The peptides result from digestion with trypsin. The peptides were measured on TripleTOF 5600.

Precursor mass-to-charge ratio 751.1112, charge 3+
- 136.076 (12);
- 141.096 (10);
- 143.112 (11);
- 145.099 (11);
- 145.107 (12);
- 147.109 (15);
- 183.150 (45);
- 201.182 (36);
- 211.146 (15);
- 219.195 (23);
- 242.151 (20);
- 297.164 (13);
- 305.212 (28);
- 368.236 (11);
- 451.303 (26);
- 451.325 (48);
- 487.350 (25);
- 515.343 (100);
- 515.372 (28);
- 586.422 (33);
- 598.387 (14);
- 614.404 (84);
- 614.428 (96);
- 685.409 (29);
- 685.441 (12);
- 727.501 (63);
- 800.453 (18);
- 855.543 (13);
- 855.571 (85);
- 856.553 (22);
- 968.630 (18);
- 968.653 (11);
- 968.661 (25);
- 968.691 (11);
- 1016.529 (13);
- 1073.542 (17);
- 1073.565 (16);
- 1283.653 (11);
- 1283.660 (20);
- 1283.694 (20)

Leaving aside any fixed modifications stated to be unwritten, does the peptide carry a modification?
Yes, the following: an iTRAQ 8-plex tag on the N-terminus and an iTRAQ 8-plex tag on K15.

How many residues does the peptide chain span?
A total of 15 residues.

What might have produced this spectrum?
[iTRAQ8plex]-PLVIQLPIGSEDSFK[iTRAQ8plex] - 99%

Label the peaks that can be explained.
| m/z | ion |
|---|---|
| 451.33 | y1 |
| 598.39 | y2 |
| 685.41 | y3 |
| 800.45 | y4 |
| 1016.53 | y6 |
| 1073.54 | y7 |
| 1283.69 | y9 |
| 515.34 | b2 |
| 614.43 | b3 |
| 727.50 | b4 |
| 855.57 | b5 |
| 968.65 | b6 |
| 487.35 | a2 |
| 586.42 | a3 |
| 183.15 | internal-LP-28 |
| 211.15 | internal-LP |
| 242.15 | internal-IQ |